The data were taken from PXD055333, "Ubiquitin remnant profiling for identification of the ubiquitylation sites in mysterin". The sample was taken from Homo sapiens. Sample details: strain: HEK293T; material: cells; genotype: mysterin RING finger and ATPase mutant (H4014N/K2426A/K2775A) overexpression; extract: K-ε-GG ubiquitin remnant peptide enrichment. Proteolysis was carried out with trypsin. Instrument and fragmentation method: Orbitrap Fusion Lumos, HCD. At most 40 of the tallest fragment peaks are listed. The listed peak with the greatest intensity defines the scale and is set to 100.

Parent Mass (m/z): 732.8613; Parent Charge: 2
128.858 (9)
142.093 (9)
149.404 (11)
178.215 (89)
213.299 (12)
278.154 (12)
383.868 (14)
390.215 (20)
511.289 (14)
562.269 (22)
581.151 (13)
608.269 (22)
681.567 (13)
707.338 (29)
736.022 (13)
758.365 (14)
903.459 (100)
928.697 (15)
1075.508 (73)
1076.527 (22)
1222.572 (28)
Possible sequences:
  K[+114.0429]FGDPVVQSDMK, 99%
Precursor mass error: +0.1 ppm
Share of listed intensity explained: 58%
Bond coverage: 6 of 11
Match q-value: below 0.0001
Species: Homo sapiens
Precursor neutral mass: 1463.708 Da
What each peak is: 278.154: y2; 390.215: b2; 511.289: internal PVVQS; 562.269: b4; 608.269: y5; 707.338: y6; 903.459: y8; 1075.508: y10; 1222.572: y11